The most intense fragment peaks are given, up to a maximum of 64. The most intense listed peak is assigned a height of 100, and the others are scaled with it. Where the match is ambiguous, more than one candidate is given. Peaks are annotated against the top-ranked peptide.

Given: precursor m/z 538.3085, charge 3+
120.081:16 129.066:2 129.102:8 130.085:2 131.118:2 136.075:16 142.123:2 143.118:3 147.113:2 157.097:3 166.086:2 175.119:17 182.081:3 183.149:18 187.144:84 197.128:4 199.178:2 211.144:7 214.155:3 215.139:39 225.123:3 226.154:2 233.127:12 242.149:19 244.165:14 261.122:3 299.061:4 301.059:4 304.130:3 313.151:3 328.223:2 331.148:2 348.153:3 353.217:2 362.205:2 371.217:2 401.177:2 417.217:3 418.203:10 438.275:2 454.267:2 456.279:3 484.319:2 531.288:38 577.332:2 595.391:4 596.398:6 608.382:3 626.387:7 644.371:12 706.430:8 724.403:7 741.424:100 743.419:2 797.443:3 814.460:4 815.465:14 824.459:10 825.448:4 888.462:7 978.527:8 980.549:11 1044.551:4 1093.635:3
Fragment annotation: y(1) +R at 175.119, y(3) +NE at 418.203, y(4) +L at 531.288, y(5) +L at 644.371, y(6) +P at 741.424, y(6)^2 at 371.217, y(7) +M[Oxidation] at 888.462, y(9) +GV at 1044.551, b(2) +TL at 215.139, b(3) +L at 328.223, b(4) +Q at 456.279, b(6) +IG at 626.387, y(3)-NH3 at 401.177, y(6)-NH3 at 724.403, y(7)-CH4SO at 824.459, y(9)-CH4SO at 980.549, y(10)-CH4SO at 1093.635, b(2)-H2O at 197.128, b(4)-H2O at 438.275, b(6)-H2O at 608.382, a(2) at 187.144, int GV-CO at 129.102, int GV at 157.097, int PL-CO at 183.149, int PL at 211.144, int LQ-CO at 214.155, int LQ at 242.149, int GVM[Oxidation] at 304.130, int IGVM[Oxidation] at 417.217
Likeliest peptide: TLLQIGVM[Oxidation]PLLNER (secure, 99%)
Modified residues: oxidation on M8
Intensity explained: 72%
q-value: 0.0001
Order taken from the database: T1-L2, N12-E13

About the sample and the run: enzyme=trypsin. Analysis was carried out on Q Exactive Plus.